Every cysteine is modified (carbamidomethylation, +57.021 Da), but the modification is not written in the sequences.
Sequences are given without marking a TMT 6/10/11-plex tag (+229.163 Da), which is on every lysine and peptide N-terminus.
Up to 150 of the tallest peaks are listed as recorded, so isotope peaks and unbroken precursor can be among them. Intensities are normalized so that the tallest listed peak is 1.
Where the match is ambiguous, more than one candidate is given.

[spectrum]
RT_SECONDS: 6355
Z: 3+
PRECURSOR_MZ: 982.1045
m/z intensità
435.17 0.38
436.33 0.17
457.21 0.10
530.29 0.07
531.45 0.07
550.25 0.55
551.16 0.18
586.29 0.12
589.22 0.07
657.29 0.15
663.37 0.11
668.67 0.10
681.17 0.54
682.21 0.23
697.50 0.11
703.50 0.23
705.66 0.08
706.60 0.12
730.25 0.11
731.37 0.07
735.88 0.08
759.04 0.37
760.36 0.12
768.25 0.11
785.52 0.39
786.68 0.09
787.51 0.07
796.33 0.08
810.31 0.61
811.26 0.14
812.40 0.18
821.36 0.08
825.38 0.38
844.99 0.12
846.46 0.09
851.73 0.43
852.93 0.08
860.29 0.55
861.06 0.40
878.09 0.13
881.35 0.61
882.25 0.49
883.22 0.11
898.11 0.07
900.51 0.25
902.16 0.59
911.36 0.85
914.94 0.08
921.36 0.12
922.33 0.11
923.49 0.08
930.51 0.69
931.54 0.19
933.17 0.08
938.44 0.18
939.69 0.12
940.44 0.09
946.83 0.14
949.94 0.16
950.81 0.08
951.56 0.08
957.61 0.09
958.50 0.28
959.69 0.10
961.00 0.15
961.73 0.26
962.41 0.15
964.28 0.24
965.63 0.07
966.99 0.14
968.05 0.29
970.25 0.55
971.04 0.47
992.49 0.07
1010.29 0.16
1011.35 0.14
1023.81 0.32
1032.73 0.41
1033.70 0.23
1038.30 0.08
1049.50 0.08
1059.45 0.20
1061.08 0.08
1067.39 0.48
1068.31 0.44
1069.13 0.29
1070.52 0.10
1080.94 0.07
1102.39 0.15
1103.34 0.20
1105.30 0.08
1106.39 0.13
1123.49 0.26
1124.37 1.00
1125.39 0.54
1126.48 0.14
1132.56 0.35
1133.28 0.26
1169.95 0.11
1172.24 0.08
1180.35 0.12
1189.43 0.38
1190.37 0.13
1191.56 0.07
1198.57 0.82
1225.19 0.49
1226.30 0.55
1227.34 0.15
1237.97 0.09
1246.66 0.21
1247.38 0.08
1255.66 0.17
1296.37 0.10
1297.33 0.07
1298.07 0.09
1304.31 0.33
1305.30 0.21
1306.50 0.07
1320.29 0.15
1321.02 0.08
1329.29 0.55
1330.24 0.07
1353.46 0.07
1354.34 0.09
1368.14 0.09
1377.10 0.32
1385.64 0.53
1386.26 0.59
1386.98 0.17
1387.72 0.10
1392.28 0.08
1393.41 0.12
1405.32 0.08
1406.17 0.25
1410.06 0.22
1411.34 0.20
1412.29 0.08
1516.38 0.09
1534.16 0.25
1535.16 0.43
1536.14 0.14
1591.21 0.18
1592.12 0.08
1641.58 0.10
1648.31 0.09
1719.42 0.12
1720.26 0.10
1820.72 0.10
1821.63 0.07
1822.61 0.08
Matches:
1. VQEAQDSDSDTEGGATGGEAEMDFLR [secure]
Calculated monoisotopic mass: 2943.2879 Da; Share of listed intensity explained: 36%; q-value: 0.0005; Residues whose order the peaks leave open: V1-Q2, Q5-D8, D10-E12
Labelled peaks: y3 at 435.17, b2 at 457.21, y4 at 550.25, y4 isotope at 551.16, b3 at 586.29, b4 at 657.29, y5 at 681.17, y5 isotope at 682.21, y14^2 at 705.66, b13^2 at 796.33, y6 at 810.31, y6 isotope at 811.26, b15^2 at 860.29, y7 at 881.35, b16^2 at 911.36, b17-18^2 at 930.51, b18^2 at 968.05, y8-18 at 992.49, y8 at 1010.29, b19^2 at 1032.73, y9 at 1067.39, b8 at 1102.39, y10-18 at 1106.39, y10 at 1124.37, y10 isotope at 1125.39, b21^2 at 1132.56, b9 at 1189.43, b9 isotope at 1190.37, b23^2 at 1255.66, y12 at 1296.37, y12 isotope at 1297.33, b24^2 at 1329.29, y13 at 1353.46, b25^2 at 1385.64, b16 at 1820.72, b16 isotope at 1821.63

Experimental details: Species in the dataset: Homo sapiens and Mus musculus. Experimental condition: material: hippocampus; tmt channels: Ubqln2 knockout and wild type littermates mixed; method: TMT10-plex SPS-MS3, Orbitrap Fusion; fraction: 4. Proteins were cut into peptides with trypsin. Fragmentation by CID. Expect fragment mass errors of up to 0.5 m/z.